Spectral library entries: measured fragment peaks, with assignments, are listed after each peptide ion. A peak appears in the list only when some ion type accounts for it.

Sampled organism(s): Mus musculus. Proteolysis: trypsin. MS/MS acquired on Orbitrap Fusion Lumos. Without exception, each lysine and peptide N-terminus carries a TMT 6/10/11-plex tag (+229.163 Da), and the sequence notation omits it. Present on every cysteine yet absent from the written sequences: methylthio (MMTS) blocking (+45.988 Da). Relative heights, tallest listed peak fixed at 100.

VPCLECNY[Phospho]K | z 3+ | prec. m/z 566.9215
	102.055   34 E immonium
	136.076   7 Y immonium
	216.041   9 Y(ph) immonium
	230.170   90 intact tag
	301.243   19 a1
	329.238   73 b1
	376.275   100 y1
	547.293   9 a3
	575.288   90 b3
	619.305   47 y2
	660.378   22 a4
	688.372   42 b4
	716.321   24 y3-NH3
	733.348   30 y3
	817.413   57 b5
	882.344   31 y4
	993.373   9 y5-H2O
	994.359   7 y5-NH3
ID confidence: near certain, 99%